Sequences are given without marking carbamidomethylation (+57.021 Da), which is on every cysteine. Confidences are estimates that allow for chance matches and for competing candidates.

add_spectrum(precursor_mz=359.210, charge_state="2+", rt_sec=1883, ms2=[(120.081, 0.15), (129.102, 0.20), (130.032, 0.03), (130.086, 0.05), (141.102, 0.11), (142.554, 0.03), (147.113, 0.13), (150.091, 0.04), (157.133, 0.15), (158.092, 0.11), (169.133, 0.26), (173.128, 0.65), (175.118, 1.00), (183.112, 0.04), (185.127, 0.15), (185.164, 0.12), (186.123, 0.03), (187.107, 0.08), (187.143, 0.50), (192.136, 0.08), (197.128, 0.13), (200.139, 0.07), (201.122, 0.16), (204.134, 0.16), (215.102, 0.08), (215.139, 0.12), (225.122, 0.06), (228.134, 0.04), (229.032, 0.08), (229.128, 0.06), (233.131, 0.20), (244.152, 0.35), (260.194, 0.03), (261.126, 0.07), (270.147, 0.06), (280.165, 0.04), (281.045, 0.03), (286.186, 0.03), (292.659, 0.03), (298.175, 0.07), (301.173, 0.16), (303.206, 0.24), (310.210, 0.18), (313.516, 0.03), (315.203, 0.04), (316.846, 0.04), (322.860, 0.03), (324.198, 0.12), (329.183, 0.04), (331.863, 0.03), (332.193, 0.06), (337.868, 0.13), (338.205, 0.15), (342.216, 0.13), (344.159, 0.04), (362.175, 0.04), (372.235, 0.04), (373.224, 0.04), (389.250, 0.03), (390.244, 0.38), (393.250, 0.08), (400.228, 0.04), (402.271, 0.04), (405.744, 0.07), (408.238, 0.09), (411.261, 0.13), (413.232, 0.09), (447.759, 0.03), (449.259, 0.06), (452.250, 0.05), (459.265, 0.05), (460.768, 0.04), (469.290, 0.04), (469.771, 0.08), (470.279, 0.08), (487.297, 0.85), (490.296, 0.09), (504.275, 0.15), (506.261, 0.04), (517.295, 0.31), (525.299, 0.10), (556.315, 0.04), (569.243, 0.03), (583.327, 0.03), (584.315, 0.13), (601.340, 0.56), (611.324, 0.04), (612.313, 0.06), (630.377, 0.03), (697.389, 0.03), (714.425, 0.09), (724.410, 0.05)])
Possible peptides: {"SLDVVGK": "99%"}
Modified residues: none | Bond coverage: 6 of 6 | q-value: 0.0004 | Observed mass: 716.405 Da | Stretches of unproven order: none
Annotation: 147.113 y1, 204.134 y2, 303.206 y3, 402.271 y4, 517.295 y5, 630.377 y6, 201.122 b2, 129.102 y1-18, 130.086 y1-17, 186.123 y2-18, 187.107 y2-17, 183.112 b2-18, 173.128 a2
Probably mixed in: M(+15.99)LTINPSKR, 3+, precursor 359.20. Ions: 175.118 y1, 261.126 b2, 362.175 b3, 390.244 y3, 487.297 y4, 601.340 y5, 714.425 y6

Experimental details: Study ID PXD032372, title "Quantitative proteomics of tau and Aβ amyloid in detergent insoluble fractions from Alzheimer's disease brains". Taxonomy: Homo sapiens. Experimental condition: material: frontal cortex; clinical group: Alzheimer's disease. The protein sample was treated with trypsin for digestion. How were the spectra acquired? On Orbitrap Eclipse, using HCD.